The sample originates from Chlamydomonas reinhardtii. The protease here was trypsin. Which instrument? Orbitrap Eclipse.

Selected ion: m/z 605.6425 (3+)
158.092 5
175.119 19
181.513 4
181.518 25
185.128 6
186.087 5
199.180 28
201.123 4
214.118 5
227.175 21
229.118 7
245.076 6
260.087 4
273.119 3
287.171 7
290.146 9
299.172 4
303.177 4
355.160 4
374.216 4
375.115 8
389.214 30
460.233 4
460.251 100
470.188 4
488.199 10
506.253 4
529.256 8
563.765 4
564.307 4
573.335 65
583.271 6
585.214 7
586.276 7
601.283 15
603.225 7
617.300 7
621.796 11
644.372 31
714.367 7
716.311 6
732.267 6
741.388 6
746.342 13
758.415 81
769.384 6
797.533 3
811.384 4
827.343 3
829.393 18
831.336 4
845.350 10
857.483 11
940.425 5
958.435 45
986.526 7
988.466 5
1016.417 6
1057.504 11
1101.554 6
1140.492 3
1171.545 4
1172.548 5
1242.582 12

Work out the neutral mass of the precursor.
From (m/z − 1.00728) × 3 we get 1813.906 Da.

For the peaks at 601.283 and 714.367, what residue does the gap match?
A difference of 113.084 is observed; it matches leucine or isoleucine (L/I), residue mass 113.084.

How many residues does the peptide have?
17 residues.

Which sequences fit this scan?
IIDGSDLDEVNALAVDR 99%

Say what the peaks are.
158.092 y1-NH3 | 175.119 y1 | 185.128 int(AL) | 186.087 int(NA) | 199.180 a2 | 201.123 int(ID-CO) | 214.118 int(VN) | 227.175 b2 | 229.118 int(ID) | 245.076 int(DE) | 260.087 int(DGS) | 273.119 y2-NH3 | 287.171 y5++ | 290.146 y2 | 299.172 int(NAL) | 375.115 int(DGSD) | 389.214 y3 | 460.251 y4 | 573.335 y5 | 583.271 b6-H2O | 601.283 b6 | 644.372 y6 | 714.367 b7 | 741.388 y7-NH3 | 758.415 y7 | 811.384 b8-H2O | 829.393 b8 | 857.483 y8 | 940.425 b9-H2O | 958.435 b9 | 986.526 y9 | 1057.504 b10 | 1101.554 y10 | 1171.545 b11 | 1172.548 b11 isotope | 1242.582 b12

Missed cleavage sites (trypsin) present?
Count: 0.

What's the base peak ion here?
The peak at m/z 460.251 belongs to y4, i.e. the last 4 residues (AVDR), charge 1+.